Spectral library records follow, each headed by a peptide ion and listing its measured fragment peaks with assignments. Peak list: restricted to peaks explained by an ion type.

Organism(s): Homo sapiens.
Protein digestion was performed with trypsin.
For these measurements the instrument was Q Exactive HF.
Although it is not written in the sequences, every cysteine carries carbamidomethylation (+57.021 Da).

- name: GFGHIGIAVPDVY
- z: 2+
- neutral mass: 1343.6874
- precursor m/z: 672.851
| # | Product m/z | Int. | ion |
| --- | --- | --- | --- |
| 1 | 120.081 | 999 | imm(F) |
| 2 | 136.075 | 408 | imm(Y) |
| 3 | 312.155 | 327 | internal VPD |
| 4 | 852.471 | 303 | b9 |
| 5 | 753.405 | 291 | b8 |
| 6 | 182.081 | 230 | y1 |
| 7 | 1064.550 | 204 | b11 |
| 8 | 512.262 | 108 | b5 |
| 9 | 682.368 | 106 | b7 |
| 10 | 110.072 | 92 | imm(H) |
| 11 | 399.177 | 90 | b4 |
| 12 | 484.270 | 82 | a5 |
| 13 | 824.476 | 73 | a9 |
| 14 | 493.230 | 63 | y4 |
END
Conf.: 0.99